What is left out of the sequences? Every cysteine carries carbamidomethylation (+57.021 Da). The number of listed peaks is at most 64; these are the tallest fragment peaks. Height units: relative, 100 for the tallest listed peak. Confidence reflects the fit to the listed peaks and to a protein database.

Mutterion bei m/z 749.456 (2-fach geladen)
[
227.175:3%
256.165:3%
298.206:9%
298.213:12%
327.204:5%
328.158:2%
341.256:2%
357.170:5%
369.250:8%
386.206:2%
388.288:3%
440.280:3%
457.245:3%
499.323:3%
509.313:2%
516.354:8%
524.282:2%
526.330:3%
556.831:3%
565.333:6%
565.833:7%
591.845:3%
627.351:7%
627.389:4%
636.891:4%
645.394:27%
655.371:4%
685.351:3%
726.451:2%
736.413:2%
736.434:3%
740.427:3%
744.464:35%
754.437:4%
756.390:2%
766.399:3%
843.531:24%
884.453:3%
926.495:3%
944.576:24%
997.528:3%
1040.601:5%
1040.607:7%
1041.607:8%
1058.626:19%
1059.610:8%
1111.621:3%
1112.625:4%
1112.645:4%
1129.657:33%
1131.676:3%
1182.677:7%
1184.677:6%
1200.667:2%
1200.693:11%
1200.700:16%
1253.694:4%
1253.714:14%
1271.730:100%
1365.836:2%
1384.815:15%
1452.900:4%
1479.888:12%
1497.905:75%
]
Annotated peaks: 1271.73 y12, 1497.91 parent, 744.46 y6, 1129.66 y10, 645.39 y5, 843.53 y7, 944.58 y8, 1058.63 y9, 1384.82 y13, 1253.71 y12-H2O, 298.21 b3, 1200.69 y11, 516.35 y4, 1041.61 y9-NH3, 369.25 b4, 565.83 y10 2+ 13C, 1182.68 y11-H2O, 1040.61 y9-H2O, 565.33 y10 2+, 327.20 int. IAAA, 627.39 y5-H2O, 655.37 b7, 1112.63 y10-NH3, 754.44 b8, 440.28 b5, 256.17 int. IAA, 736.43 b8-H2O, 591.85 y11-H2O 2+, 227.18 b2, 499.32 y4-NH3, 388.29 y3, 386.21 int. ANTV, 341.26 a4, 726.45 y6-H2O
Possible peptides:
1. LIAAANTVVEQLKK, probability 0.99
Elemental formula: C67H120N18O20; Theoretical neutral mass: 1496.8926 Da; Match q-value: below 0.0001; Source protein: Large ribosomal subunit protein bL9 (rplI, A0A3M7TH05); Residues: 61-74; Protein's organism: Chryseobacterium nematophagum; Precursor neutral mass: 1496.897 Da; Residues whose order the peaks leave open: L12-K14

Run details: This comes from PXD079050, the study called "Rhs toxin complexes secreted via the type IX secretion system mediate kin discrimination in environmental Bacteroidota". The biological material was derived from Chryseobacterium nematophagum. Experimental condition: material: culture supernatant (secreted proteins); time: overnight culture; extract: TCA precipitation. The protease here was trypsin. Acquisition was done on timsTOF HT.